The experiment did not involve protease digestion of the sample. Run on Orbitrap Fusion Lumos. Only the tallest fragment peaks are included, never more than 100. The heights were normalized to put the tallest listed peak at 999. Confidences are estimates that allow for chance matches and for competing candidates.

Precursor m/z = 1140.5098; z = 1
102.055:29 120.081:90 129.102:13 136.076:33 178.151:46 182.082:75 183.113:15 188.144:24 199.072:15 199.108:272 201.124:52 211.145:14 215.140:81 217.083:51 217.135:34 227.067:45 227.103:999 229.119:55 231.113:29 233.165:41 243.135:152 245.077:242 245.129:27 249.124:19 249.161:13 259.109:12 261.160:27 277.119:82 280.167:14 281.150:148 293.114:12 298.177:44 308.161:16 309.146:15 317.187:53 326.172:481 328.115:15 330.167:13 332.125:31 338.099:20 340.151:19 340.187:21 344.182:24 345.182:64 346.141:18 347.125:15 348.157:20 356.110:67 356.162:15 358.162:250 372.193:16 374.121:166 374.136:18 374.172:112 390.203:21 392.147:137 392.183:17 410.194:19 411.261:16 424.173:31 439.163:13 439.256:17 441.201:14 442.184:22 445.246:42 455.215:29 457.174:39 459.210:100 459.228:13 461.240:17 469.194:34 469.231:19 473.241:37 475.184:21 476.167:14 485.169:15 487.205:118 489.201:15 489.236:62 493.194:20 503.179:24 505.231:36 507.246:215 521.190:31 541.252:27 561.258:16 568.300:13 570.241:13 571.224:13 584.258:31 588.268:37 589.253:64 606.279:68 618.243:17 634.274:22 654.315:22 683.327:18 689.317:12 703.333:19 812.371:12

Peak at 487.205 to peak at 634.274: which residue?
Subtraction gives 147.069, which matches the residue mass of phenylalanine (F) (147.068).

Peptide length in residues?
Residues: 9.

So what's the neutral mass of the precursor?
M = (m/z − 1.00728) × 1 = 1139.503 Da.

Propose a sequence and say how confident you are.
#1 LEDEFPEVY (confidence 0.99)

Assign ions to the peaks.
182.082 y1, 281.150 y2, 410.194 y3, 507.246 y4, 654.315 y5, 243.135 b2, 358.162 b3, 487.205 b4, 634.274 b5, 392.183 y3-H2O, 489.236 y4-H2O, 469.194 b4-H2O, 215.140 a2, 330.167 a3, 459.210 a4, 606.279 a5, 308.161 int(PEV-H2O), 326.172 int(PEV), 356.110 int(EDE-H2O), 356.162 int(EFP-H2O), 374.121 int(EDE), 374.136 int(DEF-H2O), 374.172 int(EFP), 392.147 int(DEF), 473.241 int(FPEV), 489.201 int(DEFP), 521.190 int(EDEF), 102.055 immonium E, 120.081 immonium F, 136.076 immonium Y